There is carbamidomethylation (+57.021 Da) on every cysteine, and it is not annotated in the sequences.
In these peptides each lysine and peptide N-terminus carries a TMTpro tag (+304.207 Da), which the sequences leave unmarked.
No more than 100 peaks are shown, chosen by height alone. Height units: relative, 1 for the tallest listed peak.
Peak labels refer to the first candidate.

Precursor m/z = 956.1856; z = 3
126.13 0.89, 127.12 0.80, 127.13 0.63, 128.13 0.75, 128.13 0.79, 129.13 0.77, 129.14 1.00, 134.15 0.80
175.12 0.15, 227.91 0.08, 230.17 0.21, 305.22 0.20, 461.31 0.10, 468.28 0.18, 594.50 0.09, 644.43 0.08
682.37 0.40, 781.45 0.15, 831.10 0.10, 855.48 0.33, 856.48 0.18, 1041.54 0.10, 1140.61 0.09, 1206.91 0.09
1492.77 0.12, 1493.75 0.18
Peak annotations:
- y1+, 175.12
- y7+, 855.48
- y9+, 1041.54
- y10+, 1140.61
- b1+, 468.28
- b3+, 682.37
- b4+, 781.45
- tag ion, 305.22
- tag reporter, 126.13
- tag reporter, 127.12
- tag reporter, 127.13
- tag reporter, 128.13
- tag reporter, 128.13
- tag reporter, 129.13
- tag reporter, 129.14
- tag reporter, 134.15
- y7+ isotope, 856.48
Peptide matches:
  YVDVPKPGM[+15.9949]DVADAYVTFVR (confidence 90%)
Modified residues: oxidation on M9; Elemental formula: C119[13C]14H206N26[15N]4O37S; Calculated mass: 2865.5232 Da; Precursor error: +4.1 ppm; Share of listed intensity explained: 89%; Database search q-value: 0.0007; Species: Mus musculus; Neutral mass: 2865.535 Da

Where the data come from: The sample was taken from Mus musculus. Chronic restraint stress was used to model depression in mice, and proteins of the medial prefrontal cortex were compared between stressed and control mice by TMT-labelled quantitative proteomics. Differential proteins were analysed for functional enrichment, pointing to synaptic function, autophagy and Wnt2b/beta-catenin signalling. Sample conditions: material: medial prefrontal cortex. Protein digestion was performed with trypsin. Acquisition was done on Orbitrap Fusion Lumos.